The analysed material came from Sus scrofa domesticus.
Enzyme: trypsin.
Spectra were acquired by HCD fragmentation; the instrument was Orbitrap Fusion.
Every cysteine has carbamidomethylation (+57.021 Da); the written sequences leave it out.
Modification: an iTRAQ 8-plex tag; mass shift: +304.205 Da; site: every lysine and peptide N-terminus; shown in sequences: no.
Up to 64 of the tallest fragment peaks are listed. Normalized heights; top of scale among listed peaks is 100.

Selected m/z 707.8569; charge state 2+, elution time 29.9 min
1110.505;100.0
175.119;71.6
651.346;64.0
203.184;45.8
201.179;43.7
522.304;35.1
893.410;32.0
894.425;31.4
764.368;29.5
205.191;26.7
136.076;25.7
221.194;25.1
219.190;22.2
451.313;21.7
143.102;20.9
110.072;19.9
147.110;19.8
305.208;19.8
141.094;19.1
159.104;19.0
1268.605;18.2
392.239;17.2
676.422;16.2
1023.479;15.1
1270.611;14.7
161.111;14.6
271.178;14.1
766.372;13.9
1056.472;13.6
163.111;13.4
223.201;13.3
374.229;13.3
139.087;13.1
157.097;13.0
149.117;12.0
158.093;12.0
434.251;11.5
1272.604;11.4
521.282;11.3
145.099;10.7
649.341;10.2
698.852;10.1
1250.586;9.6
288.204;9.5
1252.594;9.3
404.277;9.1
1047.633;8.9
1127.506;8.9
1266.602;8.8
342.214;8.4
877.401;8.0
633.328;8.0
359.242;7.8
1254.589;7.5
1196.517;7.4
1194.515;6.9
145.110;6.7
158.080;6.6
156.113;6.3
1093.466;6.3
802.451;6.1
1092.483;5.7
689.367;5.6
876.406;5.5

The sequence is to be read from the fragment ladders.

The precursor at m/z 707.8569, charge 2+, has a neutral mass of 1413.699 Da.

y-ion series, C-terminus onward, starting at 19.018 (water plus a proton):
y1 175.119: +156.101 = R
y2 288.204: +113.085 = L/I
y3 359.242: +71.038 = A
y4 522.304: +163.062 = Y
y5 651.346: +129.042 = E
y6 766.372: +115.026 = D
y7 894.425: +128.053 = Q
y8 1023.479: +129.054 = E
Final y -> MH+: 391.23 = S with the terminal +304.21

b series, N-terminal residue first, counted from a proton (1.007):
b1 392.239: +391.232 = S with the terminal +304.21
b2 521.282: +129.043 = E
b3 649.341: +128.059 = Q
b4 764.368: +115.027 = D
b5 893.410: +129.042 = E
b6 1056.472: +163.062 = Y
b7 1127.506: +71.034 = A
Mass difference, last b ion to MH+ minus H2O: 269.19 = maybe L/I + R; order not shown

The spectrum is assigned to SEQDEYALR, calculated mass 1413.704 Da. Telling L from I takes more than these masses.

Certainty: firm
Peak identities:
y1 175.12
y2 288.20
y3 359.24
y4 522.30
y5 651.35
y6 766.37
y7 894.43
y8 1023.48
b1 392.24
b2 521.28
b3 649.34
b4 764.37
b5 893.41
b6 1056.47
b7 1127.51
y1-NH3 158.09
y2-NH3 271.18
y3-NH3 342.21
y5-H2O 633.33
y7-NH3 877.40
b5-NH3 876.41
b7-NH3 1110.51
precursor-H2O²⁺ 698.85
Y immonium 136.08